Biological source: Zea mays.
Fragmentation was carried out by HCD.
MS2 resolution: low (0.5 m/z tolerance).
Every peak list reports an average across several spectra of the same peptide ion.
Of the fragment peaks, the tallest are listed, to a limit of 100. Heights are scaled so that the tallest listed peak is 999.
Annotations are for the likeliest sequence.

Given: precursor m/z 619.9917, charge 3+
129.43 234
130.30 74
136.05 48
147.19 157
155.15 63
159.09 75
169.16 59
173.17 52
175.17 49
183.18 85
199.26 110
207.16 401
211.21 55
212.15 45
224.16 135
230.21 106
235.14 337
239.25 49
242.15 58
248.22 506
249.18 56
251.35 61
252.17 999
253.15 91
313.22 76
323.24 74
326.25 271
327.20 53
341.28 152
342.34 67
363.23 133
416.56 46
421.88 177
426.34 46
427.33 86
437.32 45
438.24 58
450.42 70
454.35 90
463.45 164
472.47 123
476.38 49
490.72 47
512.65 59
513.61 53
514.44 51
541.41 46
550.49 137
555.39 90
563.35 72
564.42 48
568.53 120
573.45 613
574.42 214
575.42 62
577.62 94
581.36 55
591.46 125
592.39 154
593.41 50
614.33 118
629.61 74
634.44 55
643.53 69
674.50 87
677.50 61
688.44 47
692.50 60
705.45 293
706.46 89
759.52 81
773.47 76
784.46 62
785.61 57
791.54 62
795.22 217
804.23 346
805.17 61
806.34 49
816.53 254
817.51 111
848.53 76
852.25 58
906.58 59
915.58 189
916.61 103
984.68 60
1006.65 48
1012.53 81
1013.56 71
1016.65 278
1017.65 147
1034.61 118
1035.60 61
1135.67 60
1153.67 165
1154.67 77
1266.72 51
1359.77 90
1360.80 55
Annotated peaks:
m/z 147.19: y1+
m/z 159.09: imm(W)
m/z 175.17: b3++
m/z 224.16: a2+
m/z 230.21: y2-H2O+
m/z 235.14: b2-NH3+
m/z 248.22: y2+
m/z 252.17: b2+
m/z 363.23: y3+
m/z 421.88: b8++
m/z 463.45: b9-H2O++
m/z 472.47: b9++
m/z 476.38: y4+
m/z 550.49: b11++
m/z 555.39: y5-H2O+
m/z 568.53: y10-H2O++ or y16-H2O+++
m/z 573.45: y5+
m/z 574.42: y5+ 13C
m/z 577.62: y10++
m/z 592.39: b6+
m/z 593.41: b6+ 13C
m/z 614.33: parent-H2O+++
m/z 643.53: b12++
m/z 674.50: y12-H2O++
m/z 688.44: b7-NH3+
m/z 705.45: b7+
m/z 706.46: b7+ 13C
m/z 759.52: y6+
m/z 795.22: y15-H2O++
m/z 804.23: y15++
m/z 816.53: y7+
m/z 817.51: y7+ 13C
m/z 915.58: y8+
m/z 916.61: y8+ 13C
m/z 1016.65: y9+
m/z 1017.65: y9+ 13C
m/z 1135.67: y10-H2O+
m/z 1153.67: y10+
m/z 1154.67: y10+ 13C
m/z 1266.72: y11+
Possible sequences: {"HNPGSVIHTVGWPLDTK": "99%"}
Matched intensity: 61%